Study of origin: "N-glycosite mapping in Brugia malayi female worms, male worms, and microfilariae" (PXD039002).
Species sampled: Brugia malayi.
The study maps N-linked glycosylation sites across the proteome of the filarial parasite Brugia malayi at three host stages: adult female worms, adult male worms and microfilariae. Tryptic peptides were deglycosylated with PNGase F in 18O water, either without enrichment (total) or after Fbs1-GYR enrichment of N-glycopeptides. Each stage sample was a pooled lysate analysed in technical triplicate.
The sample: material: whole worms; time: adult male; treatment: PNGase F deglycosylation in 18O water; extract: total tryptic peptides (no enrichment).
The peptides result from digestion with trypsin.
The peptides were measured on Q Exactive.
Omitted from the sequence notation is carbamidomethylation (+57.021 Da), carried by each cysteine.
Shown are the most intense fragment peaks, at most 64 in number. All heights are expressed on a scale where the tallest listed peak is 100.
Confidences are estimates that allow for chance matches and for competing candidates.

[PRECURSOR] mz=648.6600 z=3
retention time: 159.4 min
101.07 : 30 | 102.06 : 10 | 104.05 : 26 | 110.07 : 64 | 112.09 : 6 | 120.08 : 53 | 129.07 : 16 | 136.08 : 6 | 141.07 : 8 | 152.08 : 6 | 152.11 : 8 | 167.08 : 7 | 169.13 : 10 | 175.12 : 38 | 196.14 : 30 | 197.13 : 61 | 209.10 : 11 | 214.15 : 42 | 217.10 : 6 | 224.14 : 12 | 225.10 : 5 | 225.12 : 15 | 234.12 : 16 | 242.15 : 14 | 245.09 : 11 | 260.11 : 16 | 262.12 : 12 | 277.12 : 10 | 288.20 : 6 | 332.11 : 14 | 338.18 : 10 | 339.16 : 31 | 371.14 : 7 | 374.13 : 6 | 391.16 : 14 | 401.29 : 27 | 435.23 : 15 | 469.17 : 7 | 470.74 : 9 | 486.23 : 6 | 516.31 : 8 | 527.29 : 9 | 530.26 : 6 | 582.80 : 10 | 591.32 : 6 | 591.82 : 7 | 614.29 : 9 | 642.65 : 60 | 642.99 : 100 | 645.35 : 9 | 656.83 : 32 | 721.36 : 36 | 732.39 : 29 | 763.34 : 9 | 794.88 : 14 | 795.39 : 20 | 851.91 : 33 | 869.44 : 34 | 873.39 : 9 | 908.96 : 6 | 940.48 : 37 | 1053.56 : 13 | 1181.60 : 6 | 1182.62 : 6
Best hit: QLNFEMQLAHSEDLIR
Posterior probability: 0.99
Modifications: none
Calculated monoisotopic mass: 1942.9571 Da
Backbone bonds with an ion: 14 of 15
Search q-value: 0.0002
Neutral mass: 1942.958 Da
Residues the ladder does not order: Q1-L2
Fragment annotation:
* 101.07 = a1
* 102.06 = E immonium
* 104.05 = M immonium
* 110.07 = H immonium
* 112.09 = R-NH3 immonium
* 120.08 = F immonium
* 175.12 = y1
* 209.10 = int(AH)
* 214.15 = a2
* 224.14 = b2-H2O
* 225.10 = int(HS)
* 225.12 = b2-NH3
* 234.12 = int(NF-CO)
* 242.15 = b2
* 260.11 = int(MQ)
* 262.12 = int(NF)
* 277.12 = int(FE)
* 288.20 = y2
* 332.11 = int(SED)
* 338.18 = b3-H2O
* 339.16 = b3-NH3
* 391.16 = int(NFE)
* 401.29 = y3
* 435.23 = y7++
* 469.17 = int(HSED)
* 470.74 = y8++
* 486.23 = b4-NH3
* 516.31 = y4
* 527.29 = y9++
* 530.26 = y13+++
* 582.80 = y10-NH3++
* 591.32 = y10++
* 591.82 = y10++ isotope
* 614.29 = b5-H2O
* 642.65 = parent-H2O+++
* 642.99 = parent-NH3+++
* 645.35 = y5
* 656.83 = y11++
* 721.36 = y12++
* 732.39 = y6
* 763.34 = b6
* 794.88 = y13++
* 795.39 = y13++ isotope
* 851.91 = y14++
* 869.44 = y7
* 873.39 = b7-H2O
* 940.48 = y8
* 1053.56 = y9